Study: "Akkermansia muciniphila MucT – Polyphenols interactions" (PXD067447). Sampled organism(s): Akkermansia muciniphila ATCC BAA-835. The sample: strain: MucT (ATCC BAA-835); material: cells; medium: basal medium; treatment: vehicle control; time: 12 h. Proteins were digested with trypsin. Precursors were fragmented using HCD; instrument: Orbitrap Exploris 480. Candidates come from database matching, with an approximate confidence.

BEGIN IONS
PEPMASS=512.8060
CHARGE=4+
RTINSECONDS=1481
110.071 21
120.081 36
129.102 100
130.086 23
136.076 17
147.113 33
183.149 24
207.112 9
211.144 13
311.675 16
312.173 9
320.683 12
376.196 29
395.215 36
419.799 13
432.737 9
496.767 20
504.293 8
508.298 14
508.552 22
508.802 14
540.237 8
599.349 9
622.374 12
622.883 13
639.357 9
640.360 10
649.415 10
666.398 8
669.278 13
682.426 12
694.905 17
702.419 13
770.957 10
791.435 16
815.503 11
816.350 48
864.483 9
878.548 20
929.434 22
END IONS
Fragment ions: {"147.11": "y1", "702.42": "y6", "815.50": "y7", "649.42": "y11^2+", "770.96": "y13^2+", "395.22": "b3", "508.30": "b4", "311.68": "b5^2+", "376.20": "b6^2+", "432.74": "b7^2+", "496.77": "b8^2+", "129.10": "y1-H2O", "130.09": "y1-NH3", "508.55": "parent-NH3^4+", "110.07": "immonium H", "508.80": "parent-NH3^4+ M+1"}
Plausible peptides:
* RTHLNELQLKINEALKK (confidence 0.99)
Modified residues: none
Formula: C90H158N28O26
Precursor mass error: +2.3 ppm
Bonds covered: 9 of 16
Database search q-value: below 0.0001
Observed mass: 2047.195 Da
Stretches of unproven order: R1-H3, L9-K10, N12-K16